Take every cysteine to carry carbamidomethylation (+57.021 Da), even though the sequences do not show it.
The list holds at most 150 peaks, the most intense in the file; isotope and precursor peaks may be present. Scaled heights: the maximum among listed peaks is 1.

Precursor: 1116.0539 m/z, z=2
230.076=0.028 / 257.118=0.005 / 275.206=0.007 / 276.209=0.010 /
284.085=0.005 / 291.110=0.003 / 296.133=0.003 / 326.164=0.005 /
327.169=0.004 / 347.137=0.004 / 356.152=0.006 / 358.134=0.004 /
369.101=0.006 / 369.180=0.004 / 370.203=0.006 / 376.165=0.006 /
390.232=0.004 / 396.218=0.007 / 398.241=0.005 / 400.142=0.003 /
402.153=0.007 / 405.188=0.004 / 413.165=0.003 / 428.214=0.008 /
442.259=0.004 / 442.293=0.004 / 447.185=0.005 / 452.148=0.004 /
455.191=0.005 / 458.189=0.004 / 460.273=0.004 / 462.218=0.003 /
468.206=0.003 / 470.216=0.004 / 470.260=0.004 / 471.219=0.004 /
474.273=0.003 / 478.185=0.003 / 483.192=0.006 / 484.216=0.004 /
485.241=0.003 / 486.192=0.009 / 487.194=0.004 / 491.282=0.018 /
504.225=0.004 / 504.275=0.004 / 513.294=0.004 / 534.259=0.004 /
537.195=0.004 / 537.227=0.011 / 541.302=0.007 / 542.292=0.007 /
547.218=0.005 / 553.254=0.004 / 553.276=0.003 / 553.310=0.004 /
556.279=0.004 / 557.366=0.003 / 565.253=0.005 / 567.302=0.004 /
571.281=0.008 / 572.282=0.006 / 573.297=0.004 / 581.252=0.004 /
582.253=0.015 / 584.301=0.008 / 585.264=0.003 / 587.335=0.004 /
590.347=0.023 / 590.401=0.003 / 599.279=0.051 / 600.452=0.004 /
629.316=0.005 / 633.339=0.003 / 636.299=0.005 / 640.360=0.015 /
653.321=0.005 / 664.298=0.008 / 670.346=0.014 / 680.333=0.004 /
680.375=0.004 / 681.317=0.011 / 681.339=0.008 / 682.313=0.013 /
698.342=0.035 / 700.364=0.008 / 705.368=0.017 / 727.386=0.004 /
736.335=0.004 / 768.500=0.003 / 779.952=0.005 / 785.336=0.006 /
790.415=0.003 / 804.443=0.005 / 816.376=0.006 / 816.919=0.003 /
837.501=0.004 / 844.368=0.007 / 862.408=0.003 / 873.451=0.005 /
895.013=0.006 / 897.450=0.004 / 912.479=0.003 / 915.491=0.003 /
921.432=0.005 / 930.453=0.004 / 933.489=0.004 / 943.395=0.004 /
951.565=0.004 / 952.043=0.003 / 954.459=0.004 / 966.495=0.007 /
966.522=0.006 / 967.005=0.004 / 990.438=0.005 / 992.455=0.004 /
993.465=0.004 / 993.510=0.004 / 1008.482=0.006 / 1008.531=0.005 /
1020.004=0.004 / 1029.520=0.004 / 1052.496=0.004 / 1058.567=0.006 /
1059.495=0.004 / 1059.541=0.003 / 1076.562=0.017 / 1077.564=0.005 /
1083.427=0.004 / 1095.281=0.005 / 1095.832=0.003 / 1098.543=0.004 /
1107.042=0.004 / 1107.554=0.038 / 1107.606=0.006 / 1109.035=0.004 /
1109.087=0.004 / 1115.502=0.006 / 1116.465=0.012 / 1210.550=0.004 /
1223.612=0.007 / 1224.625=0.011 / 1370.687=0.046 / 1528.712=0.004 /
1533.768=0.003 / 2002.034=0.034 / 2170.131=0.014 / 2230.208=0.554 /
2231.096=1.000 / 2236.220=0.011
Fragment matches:
mz,ion
275.206,y2
390.232,y3
491.282,y4
590.347,y5
705.368,y6
804.443,y7
1076.562,y10
1223.612,y11
1370.687,y12
1533.768,y13
816.919,y14++
873.451,y15++
2002.034,y18
230.076,b2
358.134,b4
486.192,b5
599.279,b6
698.342,b7
1008.482,b9
915.491,y8-NH3
1059.541,y10-NH3
284.085,b3-NH3
582.253,b6-NH3
680.333,b7-H2O
681.317,b7-NH3
844.368,b8-NH3
571.281,a6
670.346,a7
1107.042,precursor-H2O++
1107.554,precursor-NH3++
2231.096,precursor
487.194,b5 isotope
572.282,a6 isotope
1077.564,y10 isotope
1224.625,y11 isotope
Likeliest peptide: NDAGQLVYFFGSQVDVTDKK (fairly confident)
Chemical formula: C100H151N25O33; Monoisotopic mass: 2230.0906 Da; Precursor mass error: +1.2 ppm; Bonds covered: 14 of 19; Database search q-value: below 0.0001; Precursor neutral mass: 2230.093 Da; Residues the ladder does not order: N1-D2, A3-G4, G11-Q13

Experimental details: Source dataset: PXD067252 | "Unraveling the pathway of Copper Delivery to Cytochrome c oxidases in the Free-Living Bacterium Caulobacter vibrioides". The biological material was derived from Caulobacter vibrioides NA1000. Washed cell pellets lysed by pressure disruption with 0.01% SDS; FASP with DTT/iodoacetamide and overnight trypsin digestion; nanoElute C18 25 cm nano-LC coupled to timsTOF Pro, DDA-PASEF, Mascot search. Recorded for this sample: strain: NA1000; material: whole cells. The proteins underwent trypsin digestion. The measurements were made on timsTOF Pro.